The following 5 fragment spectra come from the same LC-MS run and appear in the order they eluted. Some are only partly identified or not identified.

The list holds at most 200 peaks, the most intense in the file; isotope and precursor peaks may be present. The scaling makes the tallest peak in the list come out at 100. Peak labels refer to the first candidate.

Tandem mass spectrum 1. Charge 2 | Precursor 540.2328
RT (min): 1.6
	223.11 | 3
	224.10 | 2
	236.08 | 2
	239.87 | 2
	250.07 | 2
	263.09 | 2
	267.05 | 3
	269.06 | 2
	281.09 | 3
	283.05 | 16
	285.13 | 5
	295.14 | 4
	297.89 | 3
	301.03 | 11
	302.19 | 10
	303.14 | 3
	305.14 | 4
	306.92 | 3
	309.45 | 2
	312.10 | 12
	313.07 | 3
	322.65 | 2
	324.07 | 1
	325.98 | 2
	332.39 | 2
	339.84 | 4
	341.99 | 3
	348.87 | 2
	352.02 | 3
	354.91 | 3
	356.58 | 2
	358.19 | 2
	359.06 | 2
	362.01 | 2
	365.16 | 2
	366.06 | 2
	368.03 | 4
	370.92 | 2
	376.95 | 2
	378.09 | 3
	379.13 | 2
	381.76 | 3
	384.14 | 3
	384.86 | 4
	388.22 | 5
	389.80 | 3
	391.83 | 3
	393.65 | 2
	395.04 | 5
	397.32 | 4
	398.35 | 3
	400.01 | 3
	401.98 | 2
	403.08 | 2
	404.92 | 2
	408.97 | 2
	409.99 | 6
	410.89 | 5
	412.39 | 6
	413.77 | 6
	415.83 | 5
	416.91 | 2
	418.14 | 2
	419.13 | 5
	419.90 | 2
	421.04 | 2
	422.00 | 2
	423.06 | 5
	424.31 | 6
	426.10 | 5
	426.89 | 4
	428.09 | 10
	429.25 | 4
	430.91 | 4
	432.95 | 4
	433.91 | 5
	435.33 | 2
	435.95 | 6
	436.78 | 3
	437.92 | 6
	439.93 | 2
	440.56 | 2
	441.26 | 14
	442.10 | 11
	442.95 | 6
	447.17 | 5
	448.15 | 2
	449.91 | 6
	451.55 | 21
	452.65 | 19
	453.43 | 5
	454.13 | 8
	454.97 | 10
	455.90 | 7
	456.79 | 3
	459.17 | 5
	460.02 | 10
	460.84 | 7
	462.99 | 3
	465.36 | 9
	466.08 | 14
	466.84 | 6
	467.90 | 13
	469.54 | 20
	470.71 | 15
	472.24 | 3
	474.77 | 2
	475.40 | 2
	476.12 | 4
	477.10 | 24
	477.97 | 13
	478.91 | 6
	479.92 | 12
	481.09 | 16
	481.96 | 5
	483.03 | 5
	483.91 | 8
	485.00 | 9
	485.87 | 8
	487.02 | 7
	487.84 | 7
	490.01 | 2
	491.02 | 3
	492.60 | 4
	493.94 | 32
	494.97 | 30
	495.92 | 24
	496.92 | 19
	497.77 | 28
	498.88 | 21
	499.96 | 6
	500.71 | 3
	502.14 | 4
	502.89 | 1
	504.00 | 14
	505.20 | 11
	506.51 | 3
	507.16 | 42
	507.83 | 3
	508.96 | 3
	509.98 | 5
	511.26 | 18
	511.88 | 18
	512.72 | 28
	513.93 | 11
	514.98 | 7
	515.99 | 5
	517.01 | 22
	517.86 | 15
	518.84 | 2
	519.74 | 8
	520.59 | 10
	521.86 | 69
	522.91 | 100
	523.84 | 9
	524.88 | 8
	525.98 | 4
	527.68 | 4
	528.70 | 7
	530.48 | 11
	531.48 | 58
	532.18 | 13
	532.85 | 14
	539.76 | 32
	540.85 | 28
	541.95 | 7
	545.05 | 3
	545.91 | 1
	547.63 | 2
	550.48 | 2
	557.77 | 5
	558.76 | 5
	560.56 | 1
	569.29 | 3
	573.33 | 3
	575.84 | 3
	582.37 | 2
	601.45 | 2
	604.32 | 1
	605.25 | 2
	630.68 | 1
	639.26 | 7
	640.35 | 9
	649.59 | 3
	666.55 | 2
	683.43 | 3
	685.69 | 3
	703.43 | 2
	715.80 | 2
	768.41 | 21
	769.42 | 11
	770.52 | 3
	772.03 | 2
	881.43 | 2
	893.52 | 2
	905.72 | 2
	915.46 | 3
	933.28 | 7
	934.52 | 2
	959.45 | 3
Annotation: y(6) (639.26), y(7) +E (768.41), b(2) +C[Propionamide]H (312.10), b(3) +E (441.26), b(8) (933.28), p-H2O 2+ (531.48), y(7) isotope (769.42)
Peptide matches:
1. C[Propionamide]HEGGQSYK | 90%
Mods: propionamide on C1
Molecular formula: C44H66N14O16S
Error: +0.8 ppm
Source protein: Fibronectin (FN1, P02751)
Species: Homo sapiens

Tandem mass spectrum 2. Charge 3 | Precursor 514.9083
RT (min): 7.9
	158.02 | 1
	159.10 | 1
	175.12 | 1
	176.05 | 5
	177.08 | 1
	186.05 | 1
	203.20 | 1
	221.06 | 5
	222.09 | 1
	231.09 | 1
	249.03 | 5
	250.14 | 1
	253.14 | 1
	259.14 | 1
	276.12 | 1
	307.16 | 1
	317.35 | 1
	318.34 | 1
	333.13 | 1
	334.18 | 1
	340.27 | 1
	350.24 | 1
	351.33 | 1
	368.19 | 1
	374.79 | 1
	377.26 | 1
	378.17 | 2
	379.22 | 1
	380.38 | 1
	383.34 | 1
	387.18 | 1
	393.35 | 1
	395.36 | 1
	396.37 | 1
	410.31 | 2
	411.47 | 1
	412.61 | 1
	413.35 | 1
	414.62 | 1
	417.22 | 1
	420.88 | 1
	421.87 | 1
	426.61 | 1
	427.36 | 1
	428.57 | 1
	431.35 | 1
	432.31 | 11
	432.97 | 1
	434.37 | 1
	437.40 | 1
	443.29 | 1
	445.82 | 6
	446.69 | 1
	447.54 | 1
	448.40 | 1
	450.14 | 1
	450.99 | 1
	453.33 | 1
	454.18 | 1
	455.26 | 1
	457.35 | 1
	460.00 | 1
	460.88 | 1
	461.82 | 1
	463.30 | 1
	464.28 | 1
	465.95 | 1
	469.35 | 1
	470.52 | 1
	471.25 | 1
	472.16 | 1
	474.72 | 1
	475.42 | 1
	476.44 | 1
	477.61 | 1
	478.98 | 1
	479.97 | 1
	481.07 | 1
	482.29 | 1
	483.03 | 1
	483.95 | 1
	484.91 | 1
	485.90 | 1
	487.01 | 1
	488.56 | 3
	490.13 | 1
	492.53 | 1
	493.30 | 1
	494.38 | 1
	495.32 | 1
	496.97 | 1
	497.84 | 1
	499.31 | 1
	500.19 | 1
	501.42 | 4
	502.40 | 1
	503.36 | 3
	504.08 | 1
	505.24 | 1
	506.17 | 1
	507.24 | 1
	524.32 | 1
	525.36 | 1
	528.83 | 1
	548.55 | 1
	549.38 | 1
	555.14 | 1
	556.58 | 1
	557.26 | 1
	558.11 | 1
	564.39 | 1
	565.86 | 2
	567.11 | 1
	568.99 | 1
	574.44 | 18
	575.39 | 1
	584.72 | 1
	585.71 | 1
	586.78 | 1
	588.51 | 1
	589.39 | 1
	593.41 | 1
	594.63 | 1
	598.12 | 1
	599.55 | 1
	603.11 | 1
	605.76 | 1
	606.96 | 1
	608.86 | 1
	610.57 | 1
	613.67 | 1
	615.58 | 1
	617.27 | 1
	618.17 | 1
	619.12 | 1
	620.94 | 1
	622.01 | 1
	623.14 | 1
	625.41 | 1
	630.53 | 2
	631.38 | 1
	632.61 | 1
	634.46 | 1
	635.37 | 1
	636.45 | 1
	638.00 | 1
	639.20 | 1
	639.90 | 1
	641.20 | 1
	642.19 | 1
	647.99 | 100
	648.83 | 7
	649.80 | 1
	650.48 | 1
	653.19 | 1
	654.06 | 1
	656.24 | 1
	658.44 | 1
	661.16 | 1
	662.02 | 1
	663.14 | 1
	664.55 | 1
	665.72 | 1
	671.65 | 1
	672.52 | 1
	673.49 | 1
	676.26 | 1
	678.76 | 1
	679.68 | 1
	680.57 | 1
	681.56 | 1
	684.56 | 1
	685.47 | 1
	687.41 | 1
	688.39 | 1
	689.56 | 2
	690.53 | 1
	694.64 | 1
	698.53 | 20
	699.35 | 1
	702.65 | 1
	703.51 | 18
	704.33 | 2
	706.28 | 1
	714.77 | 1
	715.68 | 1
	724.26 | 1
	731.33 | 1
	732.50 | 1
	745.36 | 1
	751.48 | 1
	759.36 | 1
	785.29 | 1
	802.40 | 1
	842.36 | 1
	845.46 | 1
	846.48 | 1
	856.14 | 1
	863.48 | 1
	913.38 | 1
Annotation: y(7) 2+ (445.82), y(9) 2+ +QE (574.44), y(10) 2+ +F (647.99), y(10) 3+ (432.31), y(11) 2+ +T (698.53), b(2) +FT (249.03), y(8)-H2O 2+ (501.42), y(11)-H2O 2+ (689.56), a(2) (221.06)
Peptide matches:
1. FTFQEAANE[Methyl]C[Carbamidomethyl]RR | 25%
2. FTFQEAANEC[Carbamidomethyl]R[Methyl]R | 10%
Too few site-determining ions to place the modification firmly.

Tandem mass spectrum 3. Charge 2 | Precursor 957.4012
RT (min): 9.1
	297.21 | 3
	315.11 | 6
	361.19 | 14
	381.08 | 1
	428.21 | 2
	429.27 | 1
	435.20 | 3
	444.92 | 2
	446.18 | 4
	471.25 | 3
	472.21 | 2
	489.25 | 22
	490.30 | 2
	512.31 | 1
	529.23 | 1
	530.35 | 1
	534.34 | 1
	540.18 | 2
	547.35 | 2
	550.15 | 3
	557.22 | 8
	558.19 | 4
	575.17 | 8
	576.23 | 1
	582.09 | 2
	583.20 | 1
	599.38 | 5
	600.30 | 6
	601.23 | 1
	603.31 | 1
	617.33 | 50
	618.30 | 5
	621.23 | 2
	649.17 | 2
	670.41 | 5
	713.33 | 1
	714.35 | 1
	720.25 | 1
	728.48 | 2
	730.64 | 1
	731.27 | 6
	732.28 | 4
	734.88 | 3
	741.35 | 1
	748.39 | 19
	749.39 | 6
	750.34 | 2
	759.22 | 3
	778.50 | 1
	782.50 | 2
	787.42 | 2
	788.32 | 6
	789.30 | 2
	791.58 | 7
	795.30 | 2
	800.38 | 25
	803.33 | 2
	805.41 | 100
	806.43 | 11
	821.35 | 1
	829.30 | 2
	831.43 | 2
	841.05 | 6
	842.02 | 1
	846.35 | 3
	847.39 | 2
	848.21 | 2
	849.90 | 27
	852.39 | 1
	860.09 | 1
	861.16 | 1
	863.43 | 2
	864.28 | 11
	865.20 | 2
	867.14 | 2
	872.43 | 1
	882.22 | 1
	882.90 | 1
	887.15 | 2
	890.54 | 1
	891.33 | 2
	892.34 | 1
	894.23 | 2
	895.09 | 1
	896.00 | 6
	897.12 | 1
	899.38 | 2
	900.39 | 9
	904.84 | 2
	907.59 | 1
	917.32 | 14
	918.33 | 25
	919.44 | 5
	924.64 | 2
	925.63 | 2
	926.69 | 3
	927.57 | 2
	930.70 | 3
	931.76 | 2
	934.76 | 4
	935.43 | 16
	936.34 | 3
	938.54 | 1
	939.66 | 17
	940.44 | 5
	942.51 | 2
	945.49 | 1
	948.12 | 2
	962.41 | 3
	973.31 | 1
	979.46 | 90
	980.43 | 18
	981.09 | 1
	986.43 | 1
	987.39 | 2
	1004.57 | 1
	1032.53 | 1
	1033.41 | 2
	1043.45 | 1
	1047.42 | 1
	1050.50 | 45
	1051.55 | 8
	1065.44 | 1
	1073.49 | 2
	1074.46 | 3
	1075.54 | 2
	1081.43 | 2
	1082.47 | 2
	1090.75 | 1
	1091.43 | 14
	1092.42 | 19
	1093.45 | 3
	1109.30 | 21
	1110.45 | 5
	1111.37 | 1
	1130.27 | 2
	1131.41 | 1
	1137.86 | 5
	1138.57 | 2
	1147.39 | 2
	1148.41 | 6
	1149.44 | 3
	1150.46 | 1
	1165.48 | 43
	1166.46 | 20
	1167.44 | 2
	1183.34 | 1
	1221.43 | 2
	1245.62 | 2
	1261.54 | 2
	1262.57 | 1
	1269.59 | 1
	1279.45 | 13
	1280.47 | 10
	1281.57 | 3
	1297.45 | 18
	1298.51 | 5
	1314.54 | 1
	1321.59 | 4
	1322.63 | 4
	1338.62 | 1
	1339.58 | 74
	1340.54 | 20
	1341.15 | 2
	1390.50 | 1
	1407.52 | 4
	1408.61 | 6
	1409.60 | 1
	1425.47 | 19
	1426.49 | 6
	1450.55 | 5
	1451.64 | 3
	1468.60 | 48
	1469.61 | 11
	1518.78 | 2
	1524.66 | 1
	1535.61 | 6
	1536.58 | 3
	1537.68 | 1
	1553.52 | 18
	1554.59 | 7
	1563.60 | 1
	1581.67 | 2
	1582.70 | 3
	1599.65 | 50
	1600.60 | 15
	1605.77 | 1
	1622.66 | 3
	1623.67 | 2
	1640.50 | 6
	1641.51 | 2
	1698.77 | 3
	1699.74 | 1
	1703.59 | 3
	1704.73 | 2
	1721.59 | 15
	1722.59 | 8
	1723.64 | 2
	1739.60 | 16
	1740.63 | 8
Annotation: no assignments
Peptide matches: unassigned

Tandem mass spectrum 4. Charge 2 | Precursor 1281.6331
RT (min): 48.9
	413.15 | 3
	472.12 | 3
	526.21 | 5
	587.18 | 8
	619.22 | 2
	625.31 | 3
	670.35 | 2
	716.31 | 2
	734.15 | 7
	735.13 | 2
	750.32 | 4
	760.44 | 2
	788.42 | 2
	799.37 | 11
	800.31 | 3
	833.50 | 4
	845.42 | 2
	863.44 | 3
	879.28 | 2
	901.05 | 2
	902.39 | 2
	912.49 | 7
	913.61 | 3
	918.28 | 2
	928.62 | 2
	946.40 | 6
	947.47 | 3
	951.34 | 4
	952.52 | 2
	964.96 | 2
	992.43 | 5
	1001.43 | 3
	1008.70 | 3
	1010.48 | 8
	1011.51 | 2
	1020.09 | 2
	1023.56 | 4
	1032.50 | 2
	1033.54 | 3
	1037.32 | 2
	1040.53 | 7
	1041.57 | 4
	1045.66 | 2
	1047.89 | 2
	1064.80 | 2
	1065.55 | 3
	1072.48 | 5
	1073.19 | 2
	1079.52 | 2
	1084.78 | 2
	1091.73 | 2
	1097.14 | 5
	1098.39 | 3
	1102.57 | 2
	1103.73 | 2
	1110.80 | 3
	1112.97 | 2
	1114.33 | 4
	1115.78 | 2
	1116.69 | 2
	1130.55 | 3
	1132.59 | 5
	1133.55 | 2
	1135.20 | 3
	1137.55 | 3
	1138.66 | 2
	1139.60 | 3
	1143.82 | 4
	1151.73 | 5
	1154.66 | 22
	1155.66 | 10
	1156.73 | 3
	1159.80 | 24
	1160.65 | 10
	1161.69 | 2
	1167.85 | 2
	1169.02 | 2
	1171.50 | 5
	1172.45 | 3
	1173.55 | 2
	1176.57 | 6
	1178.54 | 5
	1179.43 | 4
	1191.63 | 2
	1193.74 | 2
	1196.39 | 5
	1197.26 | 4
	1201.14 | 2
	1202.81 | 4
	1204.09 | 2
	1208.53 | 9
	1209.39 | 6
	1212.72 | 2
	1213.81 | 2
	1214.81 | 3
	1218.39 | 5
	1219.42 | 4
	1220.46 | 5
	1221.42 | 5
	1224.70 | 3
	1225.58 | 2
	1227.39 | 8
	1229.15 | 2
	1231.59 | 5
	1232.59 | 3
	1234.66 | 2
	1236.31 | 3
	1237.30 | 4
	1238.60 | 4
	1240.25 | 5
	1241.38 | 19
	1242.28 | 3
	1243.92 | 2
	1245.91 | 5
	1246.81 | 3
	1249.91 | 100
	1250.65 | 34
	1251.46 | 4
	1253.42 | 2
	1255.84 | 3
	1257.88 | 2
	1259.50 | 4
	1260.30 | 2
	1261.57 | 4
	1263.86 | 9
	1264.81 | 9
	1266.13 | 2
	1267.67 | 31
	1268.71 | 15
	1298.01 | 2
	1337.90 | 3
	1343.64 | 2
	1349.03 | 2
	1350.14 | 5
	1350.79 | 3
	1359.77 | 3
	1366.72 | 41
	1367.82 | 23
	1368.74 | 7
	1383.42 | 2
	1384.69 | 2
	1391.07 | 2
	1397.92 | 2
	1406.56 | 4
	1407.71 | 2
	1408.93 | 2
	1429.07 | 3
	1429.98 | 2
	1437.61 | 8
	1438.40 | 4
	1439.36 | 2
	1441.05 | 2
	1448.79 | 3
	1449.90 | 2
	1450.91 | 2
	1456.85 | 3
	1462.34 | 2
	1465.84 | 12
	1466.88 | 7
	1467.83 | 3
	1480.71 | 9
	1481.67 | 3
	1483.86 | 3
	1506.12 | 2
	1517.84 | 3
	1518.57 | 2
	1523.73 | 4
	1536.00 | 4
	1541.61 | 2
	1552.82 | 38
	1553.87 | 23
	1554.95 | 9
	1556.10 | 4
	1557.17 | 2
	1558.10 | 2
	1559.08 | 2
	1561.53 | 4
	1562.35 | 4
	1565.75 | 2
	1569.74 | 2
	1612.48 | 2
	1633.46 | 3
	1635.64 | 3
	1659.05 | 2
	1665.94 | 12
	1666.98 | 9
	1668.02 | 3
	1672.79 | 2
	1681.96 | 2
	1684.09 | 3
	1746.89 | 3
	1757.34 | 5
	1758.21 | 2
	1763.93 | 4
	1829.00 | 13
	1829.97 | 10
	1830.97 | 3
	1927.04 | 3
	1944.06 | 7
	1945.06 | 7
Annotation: no assignments
Peptide matches: not identified

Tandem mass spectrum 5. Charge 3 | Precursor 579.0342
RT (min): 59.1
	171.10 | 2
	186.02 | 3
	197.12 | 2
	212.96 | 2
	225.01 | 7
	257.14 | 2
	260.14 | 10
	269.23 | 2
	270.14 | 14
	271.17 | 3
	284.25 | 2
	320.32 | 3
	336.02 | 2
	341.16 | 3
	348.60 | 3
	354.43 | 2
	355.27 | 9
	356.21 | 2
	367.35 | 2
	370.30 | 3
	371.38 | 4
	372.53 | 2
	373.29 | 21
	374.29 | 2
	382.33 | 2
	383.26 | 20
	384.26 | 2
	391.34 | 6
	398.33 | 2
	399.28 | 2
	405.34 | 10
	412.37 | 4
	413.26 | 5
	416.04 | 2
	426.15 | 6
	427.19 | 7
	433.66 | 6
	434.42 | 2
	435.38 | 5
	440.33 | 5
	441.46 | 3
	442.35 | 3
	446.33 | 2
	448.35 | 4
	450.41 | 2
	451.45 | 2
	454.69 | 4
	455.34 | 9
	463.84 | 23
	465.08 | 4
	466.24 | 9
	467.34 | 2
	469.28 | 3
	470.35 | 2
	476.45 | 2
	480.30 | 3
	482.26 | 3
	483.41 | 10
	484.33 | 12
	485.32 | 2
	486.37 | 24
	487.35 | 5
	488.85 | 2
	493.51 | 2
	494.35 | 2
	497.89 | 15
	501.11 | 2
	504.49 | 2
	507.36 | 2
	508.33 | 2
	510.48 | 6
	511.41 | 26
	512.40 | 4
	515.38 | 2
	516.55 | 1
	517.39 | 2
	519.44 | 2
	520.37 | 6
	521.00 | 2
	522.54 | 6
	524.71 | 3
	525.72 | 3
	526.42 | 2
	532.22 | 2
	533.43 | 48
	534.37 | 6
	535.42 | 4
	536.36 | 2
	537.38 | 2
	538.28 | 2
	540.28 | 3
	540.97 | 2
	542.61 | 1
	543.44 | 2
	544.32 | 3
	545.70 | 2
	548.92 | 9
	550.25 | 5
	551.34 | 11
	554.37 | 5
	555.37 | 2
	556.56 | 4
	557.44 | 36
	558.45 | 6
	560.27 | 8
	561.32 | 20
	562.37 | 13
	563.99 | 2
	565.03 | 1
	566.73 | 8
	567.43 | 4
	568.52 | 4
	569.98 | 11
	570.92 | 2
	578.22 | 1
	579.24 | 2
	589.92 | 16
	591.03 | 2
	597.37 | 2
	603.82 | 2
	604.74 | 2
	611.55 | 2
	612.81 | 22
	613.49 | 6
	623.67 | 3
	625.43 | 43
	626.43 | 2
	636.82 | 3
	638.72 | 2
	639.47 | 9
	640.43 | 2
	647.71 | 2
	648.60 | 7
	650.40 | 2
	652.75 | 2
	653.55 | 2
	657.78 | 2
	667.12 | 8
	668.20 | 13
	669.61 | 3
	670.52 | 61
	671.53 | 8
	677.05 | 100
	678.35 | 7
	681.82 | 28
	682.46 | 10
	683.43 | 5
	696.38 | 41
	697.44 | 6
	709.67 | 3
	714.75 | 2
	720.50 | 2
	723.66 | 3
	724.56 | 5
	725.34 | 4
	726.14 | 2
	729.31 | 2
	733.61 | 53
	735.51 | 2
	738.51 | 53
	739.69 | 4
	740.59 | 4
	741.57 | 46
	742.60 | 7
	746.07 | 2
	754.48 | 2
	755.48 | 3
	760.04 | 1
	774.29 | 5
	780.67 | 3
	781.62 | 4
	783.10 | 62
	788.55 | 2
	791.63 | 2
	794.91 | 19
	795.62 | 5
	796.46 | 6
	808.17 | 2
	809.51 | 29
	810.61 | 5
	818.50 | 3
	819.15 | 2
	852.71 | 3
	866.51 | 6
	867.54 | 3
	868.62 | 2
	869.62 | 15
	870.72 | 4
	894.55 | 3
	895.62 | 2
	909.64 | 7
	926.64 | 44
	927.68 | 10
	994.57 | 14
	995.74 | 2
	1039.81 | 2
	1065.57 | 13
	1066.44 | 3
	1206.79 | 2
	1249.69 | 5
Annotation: no assignments
Peptide matches: no peptide assigned

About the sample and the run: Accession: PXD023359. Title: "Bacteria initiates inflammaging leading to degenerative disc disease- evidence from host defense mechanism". The sample comes from Homo sapiens. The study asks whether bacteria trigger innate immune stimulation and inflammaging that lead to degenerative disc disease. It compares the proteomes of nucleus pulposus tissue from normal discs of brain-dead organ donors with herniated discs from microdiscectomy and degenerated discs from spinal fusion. The protein sample was treated with trypsin for digestion. Precursors were fragmented using CID; instrument: LTQ Orbitrap Velos. MS2 resolution: low (0.5 m/z tolerance).